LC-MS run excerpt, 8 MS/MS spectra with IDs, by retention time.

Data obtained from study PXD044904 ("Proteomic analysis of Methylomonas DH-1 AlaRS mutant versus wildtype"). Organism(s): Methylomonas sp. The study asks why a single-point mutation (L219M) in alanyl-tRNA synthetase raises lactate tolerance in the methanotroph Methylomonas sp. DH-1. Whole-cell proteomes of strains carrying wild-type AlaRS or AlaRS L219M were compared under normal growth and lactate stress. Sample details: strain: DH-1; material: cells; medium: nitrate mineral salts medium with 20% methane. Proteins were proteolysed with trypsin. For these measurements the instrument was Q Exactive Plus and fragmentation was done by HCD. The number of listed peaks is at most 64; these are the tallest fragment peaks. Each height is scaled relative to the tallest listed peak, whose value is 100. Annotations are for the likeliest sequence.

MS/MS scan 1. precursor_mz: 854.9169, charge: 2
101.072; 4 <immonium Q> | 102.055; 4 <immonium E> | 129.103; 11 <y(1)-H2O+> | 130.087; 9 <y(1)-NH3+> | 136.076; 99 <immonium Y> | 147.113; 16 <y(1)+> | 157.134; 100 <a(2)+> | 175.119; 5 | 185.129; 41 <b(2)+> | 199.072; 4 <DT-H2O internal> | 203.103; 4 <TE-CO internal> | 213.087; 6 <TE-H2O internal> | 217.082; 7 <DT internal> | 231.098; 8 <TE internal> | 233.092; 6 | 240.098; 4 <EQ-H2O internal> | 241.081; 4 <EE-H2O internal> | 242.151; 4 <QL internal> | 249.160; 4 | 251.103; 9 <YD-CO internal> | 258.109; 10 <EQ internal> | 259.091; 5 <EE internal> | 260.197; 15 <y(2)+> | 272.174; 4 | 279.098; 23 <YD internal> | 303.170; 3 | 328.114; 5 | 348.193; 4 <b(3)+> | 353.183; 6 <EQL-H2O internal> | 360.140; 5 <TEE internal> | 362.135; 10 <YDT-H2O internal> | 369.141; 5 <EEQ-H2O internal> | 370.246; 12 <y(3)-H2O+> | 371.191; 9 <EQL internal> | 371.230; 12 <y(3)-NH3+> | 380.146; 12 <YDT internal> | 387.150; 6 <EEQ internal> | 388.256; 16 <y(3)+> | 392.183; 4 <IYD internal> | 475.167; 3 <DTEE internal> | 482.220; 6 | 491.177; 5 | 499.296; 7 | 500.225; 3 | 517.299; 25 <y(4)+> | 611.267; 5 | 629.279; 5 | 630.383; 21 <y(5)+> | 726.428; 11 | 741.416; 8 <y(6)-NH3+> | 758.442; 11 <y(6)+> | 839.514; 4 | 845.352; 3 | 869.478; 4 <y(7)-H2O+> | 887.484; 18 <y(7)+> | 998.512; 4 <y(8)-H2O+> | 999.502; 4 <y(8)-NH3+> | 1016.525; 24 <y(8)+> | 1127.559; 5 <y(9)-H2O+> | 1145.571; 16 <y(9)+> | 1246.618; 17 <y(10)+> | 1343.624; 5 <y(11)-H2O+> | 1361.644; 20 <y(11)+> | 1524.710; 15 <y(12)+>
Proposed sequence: AIYDTEEEQLEQLK - 0.99
Explained intensity: 90%

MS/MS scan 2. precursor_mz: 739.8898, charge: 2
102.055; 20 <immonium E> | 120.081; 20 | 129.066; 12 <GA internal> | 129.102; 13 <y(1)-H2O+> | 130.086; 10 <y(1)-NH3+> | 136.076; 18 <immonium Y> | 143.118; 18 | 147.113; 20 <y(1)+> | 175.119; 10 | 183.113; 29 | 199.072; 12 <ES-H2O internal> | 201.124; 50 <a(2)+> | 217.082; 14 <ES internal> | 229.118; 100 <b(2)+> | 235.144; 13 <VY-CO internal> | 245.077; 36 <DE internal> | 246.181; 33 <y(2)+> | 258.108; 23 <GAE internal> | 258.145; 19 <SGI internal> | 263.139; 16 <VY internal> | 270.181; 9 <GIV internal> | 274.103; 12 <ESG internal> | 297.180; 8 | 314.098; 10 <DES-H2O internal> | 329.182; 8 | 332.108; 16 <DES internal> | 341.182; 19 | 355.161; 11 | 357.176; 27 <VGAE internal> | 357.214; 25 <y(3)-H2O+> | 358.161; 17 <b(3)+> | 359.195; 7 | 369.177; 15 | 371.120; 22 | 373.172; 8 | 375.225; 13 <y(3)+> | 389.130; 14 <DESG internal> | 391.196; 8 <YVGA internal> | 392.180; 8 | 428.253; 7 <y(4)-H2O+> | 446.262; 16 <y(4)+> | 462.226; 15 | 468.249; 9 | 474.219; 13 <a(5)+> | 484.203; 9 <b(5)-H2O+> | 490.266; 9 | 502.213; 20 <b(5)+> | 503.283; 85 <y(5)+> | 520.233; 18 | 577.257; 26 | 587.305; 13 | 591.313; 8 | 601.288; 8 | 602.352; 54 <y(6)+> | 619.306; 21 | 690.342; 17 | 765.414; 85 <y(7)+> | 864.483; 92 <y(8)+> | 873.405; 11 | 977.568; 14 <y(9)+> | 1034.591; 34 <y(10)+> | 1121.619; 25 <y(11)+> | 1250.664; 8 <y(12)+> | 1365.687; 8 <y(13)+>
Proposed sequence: LDESGIVYVGAEVK - 0.99
Explained intensity: 75%

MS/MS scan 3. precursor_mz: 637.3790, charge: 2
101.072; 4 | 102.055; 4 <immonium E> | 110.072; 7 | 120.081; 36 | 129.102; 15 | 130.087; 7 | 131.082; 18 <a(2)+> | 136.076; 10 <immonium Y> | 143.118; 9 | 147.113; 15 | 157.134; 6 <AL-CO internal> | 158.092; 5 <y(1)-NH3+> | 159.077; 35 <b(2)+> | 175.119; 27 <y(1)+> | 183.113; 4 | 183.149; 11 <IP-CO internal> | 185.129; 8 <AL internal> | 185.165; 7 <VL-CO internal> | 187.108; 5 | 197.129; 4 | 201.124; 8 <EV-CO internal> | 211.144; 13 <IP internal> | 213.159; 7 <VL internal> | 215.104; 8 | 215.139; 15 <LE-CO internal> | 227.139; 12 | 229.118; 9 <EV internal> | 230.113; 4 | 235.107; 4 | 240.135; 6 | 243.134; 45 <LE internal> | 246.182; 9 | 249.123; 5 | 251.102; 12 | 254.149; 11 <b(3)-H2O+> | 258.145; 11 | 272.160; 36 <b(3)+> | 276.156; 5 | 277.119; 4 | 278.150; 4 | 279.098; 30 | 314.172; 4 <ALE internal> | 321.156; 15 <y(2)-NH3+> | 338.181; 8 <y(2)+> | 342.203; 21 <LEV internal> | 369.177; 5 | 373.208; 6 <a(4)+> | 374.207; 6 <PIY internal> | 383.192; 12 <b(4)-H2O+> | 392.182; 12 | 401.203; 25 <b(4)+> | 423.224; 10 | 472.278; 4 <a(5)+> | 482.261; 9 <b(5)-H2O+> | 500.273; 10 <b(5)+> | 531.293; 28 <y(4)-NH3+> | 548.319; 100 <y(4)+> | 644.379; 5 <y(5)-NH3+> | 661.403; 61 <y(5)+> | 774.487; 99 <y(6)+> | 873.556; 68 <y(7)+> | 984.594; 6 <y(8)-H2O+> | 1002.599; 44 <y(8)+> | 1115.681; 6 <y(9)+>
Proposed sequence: SALEVLIPIYR - 0.99
Explained intensity: 77%

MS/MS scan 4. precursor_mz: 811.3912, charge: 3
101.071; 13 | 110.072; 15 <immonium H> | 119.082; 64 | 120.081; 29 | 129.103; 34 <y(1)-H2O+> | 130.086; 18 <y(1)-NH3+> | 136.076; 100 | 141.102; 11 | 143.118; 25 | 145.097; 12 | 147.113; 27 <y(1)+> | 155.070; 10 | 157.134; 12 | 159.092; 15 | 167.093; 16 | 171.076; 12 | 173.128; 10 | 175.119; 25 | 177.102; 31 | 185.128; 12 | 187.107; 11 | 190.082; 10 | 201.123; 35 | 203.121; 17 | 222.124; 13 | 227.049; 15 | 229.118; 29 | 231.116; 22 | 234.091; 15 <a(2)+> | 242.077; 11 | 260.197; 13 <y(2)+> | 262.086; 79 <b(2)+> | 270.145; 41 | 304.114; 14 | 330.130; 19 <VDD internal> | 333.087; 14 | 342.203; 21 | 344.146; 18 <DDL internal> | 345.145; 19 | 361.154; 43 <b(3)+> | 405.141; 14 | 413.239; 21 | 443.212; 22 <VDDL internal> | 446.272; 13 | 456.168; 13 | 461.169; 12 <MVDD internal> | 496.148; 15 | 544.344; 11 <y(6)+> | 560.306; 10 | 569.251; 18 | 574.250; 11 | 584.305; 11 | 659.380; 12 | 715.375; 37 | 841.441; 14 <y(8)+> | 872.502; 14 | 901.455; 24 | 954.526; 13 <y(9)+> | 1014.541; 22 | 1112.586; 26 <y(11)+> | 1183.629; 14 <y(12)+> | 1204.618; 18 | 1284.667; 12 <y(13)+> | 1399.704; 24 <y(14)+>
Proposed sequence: TC[+57.0215]VMVDDLVDTAGTLC[+57.0215]HAAAALK - 0.99
Explained intensity: 32%

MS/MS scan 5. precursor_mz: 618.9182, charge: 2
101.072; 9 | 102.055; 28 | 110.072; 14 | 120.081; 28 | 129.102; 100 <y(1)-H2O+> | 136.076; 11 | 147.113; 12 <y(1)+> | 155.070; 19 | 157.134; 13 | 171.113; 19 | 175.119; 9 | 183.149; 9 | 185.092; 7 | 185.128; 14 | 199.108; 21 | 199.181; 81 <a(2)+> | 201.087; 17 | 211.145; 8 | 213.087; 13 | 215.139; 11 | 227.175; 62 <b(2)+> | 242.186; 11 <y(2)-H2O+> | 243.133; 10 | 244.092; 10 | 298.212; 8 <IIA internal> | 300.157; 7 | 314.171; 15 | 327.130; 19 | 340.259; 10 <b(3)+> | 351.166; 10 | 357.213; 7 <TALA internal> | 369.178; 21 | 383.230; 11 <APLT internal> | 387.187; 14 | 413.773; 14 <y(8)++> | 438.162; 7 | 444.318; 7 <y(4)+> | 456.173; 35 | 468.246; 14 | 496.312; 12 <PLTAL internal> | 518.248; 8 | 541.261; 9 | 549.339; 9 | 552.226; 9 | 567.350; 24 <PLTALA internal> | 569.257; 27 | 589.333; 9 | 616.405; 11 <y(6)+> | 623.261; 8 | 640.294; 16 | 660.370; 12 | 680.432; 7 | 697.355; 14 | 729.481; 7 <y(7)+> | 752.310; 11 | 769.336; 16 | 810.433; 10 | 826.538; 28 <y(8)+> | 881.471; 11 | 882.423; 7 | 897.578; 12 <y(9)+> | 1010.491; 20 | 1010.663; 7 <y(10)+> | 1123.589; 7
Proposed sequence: IIIAPLTALALK - 0.99
Explained intensity: 40%

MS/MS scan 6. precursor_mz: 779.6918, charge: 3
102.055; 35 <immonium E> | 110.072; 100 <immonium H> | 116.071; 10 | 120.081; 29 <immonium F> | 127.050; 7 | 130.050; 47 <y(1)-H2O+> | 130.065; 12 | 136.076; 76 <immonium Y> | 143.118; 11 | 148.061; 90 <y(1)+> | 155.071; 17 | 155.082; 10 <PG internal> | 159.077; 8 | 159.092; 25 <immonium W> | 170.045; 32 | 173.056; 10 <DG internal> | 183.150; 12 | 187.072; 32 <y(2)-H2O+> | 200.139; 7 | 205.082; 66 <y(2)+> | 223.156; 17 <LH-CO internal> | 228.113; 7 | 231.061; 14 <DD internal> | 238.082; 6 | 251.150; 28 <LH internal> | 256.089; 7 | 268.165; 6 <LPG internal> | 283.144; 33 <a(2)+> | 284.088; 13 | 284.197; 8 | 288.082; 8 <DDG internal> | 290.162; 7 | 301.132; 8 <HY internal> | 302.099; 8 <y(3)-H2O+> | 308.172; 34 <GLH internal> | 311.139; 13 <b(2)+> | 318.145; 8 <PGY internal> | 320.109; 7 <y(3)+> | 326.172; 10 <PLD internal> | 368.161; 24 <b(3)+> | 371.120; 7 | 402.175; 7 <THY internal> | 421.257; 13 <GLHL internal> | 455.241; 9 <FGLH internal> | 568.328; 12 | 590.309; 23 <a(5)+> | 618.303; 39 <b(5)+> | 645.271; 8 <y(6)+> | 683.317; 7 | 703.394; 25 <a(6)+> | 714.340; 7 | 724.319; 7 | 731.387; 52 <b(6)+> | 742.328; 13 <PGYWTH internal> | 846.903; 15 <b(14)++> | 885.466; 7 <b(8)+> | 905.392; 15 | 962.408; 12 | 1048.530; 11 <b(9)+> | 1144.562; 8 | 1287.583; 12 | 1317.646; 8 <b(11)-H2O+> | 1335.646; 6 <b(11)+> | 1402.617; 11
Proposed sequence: YFGLHLPGYWTHYGPLDDGE - 0.99
Explained intensity: 79%

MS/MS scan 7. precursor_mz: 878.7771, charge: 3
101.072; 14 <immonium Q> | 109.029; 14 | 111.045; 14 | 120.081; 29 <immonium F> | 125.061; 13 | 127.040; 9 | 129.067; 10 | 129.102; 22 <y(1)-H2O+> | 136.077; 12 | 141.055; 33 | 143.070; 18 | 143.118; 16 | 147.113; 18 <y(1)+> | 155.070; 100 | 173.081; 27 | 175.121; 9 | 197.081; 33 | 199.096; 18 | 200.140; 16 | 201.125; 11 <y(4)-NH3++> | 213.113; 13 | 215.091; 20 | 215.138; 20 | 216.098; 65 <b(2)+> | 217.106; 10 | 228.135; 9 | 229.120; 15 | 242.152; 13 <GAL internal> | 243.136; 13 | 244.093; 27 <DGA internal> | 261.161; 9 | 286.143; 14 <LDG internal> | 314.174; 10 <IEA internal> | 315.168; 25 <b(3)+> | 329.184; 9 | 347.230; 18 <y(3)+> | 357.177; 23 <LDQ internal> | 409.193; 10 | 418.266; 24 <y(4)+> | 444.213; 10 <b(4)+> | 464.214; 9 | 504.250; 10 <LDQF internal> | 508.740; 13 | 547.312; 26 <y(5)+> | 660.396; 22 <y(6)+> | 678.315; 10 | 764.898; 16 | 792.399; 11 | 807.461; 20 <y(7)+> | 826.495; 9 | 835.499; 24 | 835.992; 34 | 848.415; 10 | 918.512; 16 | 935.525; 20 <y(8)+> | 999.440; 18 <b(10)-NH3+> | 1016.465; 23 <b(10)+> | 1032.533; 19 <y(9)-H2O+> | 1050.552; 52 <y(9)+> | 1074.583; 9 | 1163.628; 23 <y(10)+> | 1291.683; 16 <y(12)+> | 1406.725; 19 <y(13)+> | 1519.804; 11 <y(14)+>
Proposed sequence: TNVETGNTQAVLDGALDQFIEASLK - 0.99
Explained intensity: 49%

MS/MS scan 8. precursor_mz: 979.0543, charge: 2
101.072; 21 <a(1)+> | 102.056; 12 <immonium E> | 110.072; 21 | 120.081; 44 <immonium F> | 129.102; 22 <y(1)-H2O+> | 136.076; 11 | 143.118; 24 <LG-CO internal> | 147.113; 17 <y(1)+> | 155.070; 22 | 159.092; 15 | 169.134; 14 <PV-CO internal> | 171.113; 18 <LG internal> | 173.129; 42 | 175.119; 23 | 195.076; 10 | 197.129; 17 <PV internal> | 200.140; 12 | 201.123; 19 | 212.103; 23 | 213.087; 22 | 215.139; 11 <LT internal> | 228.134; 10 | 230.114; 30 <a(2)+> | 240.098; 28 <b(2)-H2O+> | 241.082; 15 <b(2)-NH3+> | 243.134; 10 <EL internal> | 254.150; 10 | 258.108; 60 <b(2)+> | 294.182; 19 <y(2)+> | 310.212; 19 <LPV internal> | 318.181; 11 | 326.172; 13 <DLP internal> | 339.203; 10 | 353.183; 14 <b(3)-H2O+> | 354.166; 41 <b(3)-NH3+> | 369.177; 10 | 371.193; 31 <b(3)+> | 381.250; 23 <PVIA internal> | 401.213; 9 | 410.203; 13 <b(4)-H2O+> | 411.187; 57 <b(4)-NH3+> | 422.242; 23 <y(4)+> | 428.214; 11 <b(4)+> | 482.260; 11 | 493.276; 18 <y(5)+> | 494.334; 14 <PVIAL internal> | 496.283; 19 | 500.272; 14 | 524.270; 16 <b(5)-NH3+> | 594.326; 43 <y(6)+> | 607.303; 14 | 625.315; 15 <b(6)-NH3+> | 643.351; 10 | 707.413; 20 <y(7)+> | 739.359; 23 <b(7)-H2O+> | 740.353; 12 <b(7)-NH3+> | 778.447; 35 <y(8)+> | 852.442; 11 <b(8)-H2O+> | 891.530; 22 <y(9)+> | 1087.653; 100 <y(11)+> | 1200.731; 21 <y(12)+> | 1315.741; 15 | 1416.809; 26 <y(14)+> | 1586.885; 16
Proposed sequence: QELGLTDLPVIALTAGAFK - 0.99
Explained intensity: 72%